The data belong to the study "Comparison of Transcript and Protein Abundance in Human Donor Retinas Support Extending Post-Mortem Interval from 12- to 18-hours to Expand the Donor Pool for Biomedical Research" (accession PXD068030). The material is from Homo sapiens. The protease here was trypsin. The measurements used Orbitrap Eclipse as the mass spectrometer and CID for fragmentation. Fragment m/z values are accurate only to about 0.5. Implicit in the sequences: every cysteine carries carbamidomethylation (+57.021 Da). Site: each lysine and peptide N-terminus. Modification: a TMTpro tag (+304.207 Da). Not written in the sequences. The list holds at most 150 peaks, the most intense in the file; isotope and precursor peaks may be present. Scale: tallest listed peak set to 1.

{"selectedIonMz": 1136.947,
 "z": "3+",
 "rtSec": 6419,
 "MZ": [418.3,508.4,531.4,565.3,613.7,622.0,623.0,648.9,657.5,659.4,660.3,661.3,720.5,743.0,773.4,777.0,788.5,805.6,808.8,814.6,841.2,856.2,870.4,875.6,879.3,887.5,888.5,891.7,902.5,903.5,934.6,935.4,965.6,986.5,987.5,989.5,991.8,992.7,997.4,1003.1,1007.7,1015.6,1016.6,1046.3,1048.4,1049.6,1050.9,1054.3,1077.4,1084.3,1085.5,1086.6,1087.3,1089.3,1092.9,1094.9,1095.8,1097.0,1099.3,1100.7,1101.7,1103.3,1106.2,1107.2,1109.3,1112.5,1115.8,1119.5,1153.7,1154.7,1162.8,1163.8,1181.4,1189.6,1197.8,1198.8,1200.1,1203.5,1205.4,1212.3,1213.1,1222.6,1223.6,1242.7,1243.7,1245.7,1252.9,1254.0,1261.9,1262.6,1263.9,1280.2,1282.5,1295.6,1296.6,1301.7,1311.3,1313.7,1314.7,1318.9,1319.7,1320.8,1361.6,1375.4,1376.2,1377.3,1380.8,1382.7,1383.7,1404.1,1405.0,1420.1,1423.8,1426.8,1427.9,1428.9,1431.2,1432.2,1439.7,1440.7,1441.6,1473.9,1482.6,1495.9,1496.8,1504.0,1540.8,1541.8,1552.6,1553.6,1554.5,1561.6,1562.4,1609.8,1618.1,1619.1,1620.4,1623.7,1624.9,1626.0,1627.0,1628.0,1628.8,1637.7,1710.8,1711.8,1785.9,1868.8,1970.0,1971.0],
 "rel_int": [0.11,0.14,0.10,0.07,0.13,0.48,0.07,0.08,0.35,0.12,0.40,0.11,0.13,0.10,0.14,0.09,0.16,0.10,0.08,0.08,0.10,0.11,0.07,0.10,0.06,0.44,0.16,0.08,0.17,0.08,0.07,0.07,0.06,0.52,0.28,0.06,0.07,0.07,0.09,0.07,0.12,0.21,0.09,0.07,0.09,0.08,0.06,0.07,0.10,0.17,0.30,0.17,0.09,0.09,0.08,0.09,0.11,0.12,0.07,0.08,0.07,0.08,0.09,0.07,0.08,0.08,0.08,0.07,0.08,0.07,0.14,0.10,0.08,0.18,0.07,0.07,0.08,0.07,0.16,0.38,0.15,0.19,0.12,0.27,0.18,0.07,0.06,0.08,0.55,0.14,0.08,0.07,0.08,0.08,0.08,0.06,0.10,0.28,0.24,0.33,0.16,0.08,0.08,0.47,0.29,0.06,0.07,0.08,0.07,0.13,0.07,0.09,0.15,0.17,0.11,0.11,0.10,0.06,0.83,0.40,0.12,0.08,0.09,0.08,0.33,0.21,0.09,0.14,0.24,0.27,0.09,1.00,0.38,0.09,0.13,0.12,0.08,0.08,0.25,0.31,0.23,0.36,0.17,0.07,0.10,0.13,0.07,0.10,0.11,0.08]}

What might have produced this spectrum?
IIQENLNLALNSASAIGCHVVNIGAEDLR
Confidence: almost certain
Close rivals: none

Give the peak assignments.
660.3 y6
773.4 y7
887.5 y8
986.5 y9
1085.5 y10
1222.6 y11
1382.7 y12
1439.7 y13
720.5 y13++
777.0 y14++
1623.7 y15
1710.8 y16
856.2 y16++
891.7 y17++
1048.4 y20++
1084.3 y21++
1197.8 y23++
1311.3 y25++
418.3 b1
531.4 b2
659.4 b3
788.5 b4
902.5 b5
1015.6 b6
1242.7 b8
622.0 b8++
1313.7 b9
657.5 b9++
1426.8 b10
1540.8 b11
1628.0 b12
1785.9 b14
1970.0 b16
1162.8 b19++
1212.3 b20++
1261.9 b21++
1318.9 b22++
1375.4 b23++
1504.0 b26++
1561.6 b27++
1618.1 b28++
870.4 y8-NH3
1295.6 b9-H2O
1296.6 b9-NH3
1153.7 b19-H2O++
661.3 y6 iso1
888.5 y8 iso1
903.5 b5 iso1
987.5 y9 iso1
1016.6 b6 iso1
1086.6 y10 iso1
1223.6 y11 iso1
1243.7 b8 iso1
1314.7 b9 iso1
1383.7 y12 iso1
1427.9 b10 iso1
1440.7 y13 iso1
1711.8 y16 iso1
1971.0 b16 iso1